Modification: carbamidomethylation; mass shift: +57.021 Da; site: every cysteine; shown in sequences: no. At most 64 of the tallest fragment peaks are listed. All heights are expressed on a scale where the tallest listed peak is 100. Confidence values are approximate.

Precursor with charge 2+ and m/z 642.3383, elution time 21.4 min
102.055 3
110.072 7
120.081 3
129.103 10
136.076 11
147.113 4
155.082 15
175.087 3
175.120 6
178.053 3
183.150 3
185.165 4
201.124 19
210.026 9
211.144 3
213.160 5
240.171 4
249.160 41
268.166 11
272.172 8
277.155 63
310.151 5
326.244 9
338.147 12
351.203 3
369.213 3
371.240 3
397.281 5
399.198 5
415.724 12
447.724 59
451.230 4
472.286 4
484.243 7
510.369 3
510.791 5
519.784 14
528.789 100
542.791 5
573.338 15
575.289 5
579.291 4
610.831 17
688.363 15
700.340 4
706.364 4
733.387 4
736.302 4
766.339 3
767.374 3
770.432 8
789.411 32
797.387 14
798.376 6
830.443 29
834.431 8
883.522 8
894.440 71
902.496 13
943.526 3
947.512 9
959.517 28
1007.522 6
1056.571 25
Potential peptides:
1. YLIPPTTGFM[Oxidation]K (99%)
Modifications: oxidation on M10 | Mass error: -0.9 ppm | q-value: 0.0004 | Protein match: Ciliary microtubule associated protein 1A (CIMAP1A, Q96PU9) | Residues: 30-40 | Neutral mass: 1282.662 Da
Explained peaks:
120.081,immonium F
129.103,y1-H2O
136.076,immonium Y
147.113,y1
249.160,a2
277.155,b2
399.198,y7^2+
415.724,y8-CH4SO^2+
447.724,y8^2+
700.340,y6
733.387,y7-CH4SO
797.387,y7
830.443,y8-CH4SO
894.440,y8
943.526,y9-CH4SO
1007.522,y9
Another precursor seems to contribute: DIPGLTDTTVPR [z=2] - y1 175.120, y2 272.172, y3 371.240, y4 472.286, y5 573.338, y6 688.363, y7 789.411, y8 902.496, y9 959.517, y10 1056.571

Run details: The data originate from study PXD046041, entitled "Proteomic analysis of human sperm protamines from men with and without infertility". Sample from Homo sapiens. Recorded for this sample: material: sperm; extract: acid-extracted protamines, gel bands of protamine 1 and 2. Enzyme: trypsin. Instrument = Orbitrap Fusion Lumos.